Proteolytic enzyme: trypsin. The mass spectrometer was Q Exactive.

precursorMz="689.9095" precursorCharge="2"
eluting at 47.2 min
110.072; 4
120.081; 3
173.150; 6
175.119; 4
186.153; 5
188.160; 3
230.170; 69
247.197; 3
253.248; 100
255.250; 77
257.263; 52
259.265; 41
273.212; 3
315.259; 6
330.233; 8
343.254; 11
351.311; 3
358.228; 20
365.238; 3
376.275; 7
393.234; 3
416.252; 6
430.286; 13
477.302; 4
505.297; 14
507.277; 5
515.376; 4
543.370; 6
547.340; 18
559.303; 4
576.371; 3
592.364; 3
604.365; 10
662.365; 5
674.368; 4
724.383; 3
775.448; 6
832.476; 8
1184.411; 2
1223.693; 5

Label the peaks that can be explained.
[(376.275, "y1"), (547.340, "y3"), (662.365, "y4"), (775.448, "y5"), (358.228, "b1"), (505.297, "b2"), (604.365, "b3"), (832.476, "b5"), (330.233, "a1"), (477.302, "a2"), (576.371, "a3"), (120.081, "imm. F"), (230.170, "whole tag")]

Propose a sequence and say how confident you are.
(tmt)-QFVIDGNK(tmt), 99%

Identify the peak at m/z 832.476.
At m/z 832.476 the ion is b5, which denotes the first 5 residues (QFVID), charge 1+.

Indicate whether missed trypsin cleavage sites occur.
Zero missed sites.

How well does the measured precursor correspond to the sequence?
m/z calculated: 689.9084. Resulting error: +1.6 ppm.

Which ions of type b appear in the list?
b1, b2, b3 and b5.